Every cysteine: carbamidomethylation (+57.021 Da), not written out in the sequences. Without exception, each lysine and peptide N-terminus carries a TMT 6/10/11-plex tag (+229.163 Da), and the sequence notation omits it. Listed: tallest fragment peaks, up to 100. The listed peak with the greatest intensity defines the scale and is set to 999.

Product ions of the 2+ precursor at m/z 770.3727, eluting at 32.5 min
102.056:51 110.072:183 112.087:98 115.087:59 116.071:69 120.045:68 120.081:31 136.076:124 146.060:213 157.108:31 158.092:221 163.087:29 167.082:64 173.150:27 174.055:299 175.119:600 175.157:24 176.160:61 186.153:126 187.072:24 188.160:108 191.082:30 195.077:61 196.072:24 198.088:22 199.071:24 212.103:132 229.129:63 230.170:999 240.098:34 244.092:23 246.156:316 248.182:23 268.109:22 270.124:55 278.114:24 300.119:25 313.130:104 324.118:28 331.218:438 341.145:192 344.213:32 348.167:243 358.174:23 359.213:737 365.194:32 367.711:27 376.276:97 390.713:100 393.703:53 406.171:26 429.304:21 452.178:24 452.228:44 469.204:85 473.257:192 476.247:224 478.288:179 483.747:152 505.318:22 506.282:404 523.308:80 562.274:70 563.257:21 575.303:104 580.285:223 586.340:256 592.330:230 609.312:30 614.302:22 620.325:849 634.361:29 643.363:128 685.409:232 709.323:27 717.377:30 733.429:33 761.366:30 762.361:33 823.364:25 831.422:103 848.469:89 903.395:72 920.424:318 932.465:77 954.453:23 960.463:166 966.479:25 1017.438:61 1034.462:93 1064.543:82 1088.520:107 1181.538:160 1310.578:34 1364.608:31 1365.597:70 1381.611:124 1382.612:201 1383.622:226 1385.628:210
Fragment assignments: y1+ (175.119), y2+ (365.194), y3+ (452.228), y4+ (580.285), y5+ (709.323), y6+ (823.364), y7+ (920.424), y8+ (1034.462), y9+ (1181.538), b1+ (359.213), b2+ (506.282), b3+ (620.325), b4+ (717.377), b5+ (831.422), b6+ (960.463), b7+ (1088.520), y1-H2O+ (157.108), y1-NH3+ (158.092), y2-NH3+ (348.167), y4-H2O+ (562.274), y4-NH3+ (563.257), y7-NH3+ (903.395), y8-NH3+ (1017.438), a1+ (331.218), a2+ (478.288), a3+ (592.330), a6+ (932.465), prec-H2O++ (761.366), NP internal (212.103), NE internal (244.092), SW(kyn) internal (278.114), PNE internal (341.145), QSW(kyn) internal (406.171), PNEQ internal (469.204), Imm-E (102.056), Imm-R-NH3 (112.087), Imm-F (120.081), whole tag (230.170)
Leading candidate: EFNPNEQSW(kyn)R (confidence 90%)
Mods: oxidation to kynurenine on W9; Monoisotopic mass: 1538.7317 Da; Cleavages seen: 9 of 9; Protein match: DnaJ homolog subfamily A member 4 (Dnaja4, Q9JMC3); Location: 366-375

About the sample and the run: Derived from Mus musculus. Experimental condition: strain: C57BL/6 background; material: tibialis anterior muscle; health: mixed: healthy and Duchenne muscular dystrophy models; time: 80 weeks of age; multiplexed genotypes: wild type, mdx, mdx52 (3 mice each); fraction: IEF fraction 44. Proteins were digested with trypsin. Recorded with HCD fragmentation (instrument: Q Exactive).